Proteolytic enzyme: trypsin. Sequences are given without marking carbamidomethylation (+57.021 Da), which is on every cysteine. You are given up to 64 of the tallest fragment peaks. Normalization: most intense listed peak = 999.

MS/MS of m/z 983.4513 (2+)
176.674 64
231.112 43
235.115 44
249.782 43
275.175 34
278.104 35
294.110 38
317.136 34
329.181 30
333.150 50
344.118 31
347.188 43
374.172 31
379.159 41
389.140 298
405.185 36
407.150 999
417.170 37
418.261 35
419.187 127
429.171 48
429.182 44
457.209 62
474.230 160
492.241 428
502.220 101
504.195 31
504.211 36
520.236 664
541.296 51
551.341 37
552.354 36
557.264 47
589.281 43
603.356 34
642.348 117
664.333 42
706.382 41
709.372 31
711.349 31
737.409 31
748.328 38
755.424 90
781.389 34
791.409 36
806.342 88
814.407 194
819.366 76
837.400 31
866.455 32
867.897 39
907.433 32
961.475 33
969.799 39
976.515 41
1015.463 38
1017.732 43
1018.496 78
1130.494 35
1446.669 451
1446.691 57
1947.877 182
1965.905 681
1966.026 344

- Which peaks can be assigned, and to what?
  814.407 y7; 961.475 y8; 1018.496 y9; 1446.669 y13; 837.400 y15 2+; 520.236 b4; 748.328 b6; 819.366 b7; 389.140 b3-H2O; 379.159 a3; 492.241 a4; 1965.905 precursor; 429.182 internal-PMAE

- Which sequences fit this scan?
  1. EYNIPMAEGFTYNFAAK | 0.99